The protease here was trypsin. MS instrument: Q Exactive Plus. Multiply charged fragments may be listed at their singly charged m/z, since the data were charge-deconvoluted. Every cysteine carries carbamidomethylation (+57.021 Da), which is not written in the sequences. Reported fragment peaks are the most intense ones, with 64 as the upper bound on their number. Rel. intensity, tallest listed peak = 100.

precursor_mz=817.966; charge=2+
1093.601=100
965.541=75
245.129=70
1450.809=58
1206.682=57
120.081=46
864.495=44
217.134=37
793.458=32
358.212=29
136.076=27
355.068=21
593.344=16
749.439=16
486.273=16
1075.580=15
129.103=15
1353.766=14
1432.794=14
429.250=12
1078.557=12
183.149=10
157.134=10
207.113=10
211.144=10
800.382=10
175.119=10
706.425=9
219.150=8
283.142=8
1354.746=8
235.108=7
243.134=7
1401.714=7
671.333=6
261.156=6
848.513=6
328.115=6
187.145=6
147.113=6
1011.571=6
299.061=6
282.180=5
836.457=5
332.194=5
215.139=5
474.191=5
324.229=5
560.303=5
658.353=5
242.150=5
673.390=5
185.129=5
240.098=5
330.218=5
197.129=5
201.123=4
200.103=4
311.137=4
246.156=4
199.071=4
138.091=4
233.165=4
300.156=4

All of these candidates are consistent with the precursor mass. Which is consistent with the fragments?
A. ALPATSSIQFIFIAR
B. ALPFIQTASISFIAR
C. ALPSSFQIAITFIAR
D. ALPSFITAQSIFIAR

B. b and y ions matched: 6 for A, 14 for B, 6 for C and 7 for D.

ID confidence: high, 99%
Marked peaks: 120.08 is F immonium; 157.13 is a2; 175.12 is y1; 183.15 is int LP-28; 185.13 is b2; 201.12 is int SI; 207.11 is int SF-28; 211.14 is int LP; 217.13 is int PF-28; 235.11 is int SF; 242.15 is int IQ; 245.13 is int PF; 246.16 is y2; 282.18 is b3; 358.21 is int LPF; 429.25 is b4; 486.27 is int PFIQ; 593.34 is y5; 658.35 is int PFIQTA; 706.43 is y6; 793.46 is y7; 864.50 is y8; 965.54 is y9; 1093.60 is y10; 1206.68 is y11; 1353.77 is y12; 1432.79 is y13-18; 1450.81 is y13